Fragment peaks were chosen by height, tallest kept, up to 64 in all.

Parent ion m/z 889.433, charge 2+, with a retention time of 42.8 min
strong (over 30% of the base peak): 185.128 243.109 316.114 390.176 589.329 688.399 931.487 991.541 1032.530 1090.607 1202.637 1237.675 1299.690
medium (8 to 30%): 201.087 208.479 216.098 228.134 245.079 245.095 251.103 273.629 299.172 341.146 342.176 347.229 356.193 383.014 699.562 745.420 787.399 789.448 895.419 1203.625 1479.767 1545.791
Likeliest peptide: AEDYPGITGELVAEASR [0.90]
Modified residues: none
Molecular formula: C76H120N20O29
Intensity explained: 30%
Bonds covered: 7 of 16
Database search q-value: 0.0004
Protein: UDP-N-acetylmuramate--L-alanine ligase (murC, Q8KGD5)
Taxon: Chlorobaculum tepidum
Residues the ladder does not order: A1-E2, G6-I7, G9-E10, L11-R17
Peak annotations: b2 = 201.087 | b3 = 316.114 | y7 = 745.420 | y9 = 931.487 | y10 = 1032.530 | y12 = 1202.637 | y13 = 1299.690
Another precursor seems to contribute: IAINQFVTTTVGGQTVK/2 at m/z 889.00, with b2 = 185.128 | y3 = 347.229 | y6 = 589.329 | y7 = 688.399 | y8 = 789.448 | y10 = 991.541 | y11 = 1090.607 | y12 = 1237.675

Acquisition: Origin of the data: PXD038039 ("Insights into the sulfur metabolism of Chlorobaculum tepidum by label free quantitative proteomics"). The biological material was derived from Chlorobaculum tepidum TLS. Label-free proteomics of the green sulfur bacterium Chlorobaculum tepidum at different metabolic states: sulfur production (10 h), start (20 h) and end (40 h) of sulfur consumption after incubation. Whole cell lysates and purified extracellular sulfur globules were analysed. Conditions of this sample: material: extracellular sulfur globules; time: 40 hours post incubation. Protein cleavage by trypsin. Precursor fragmentation: HCD.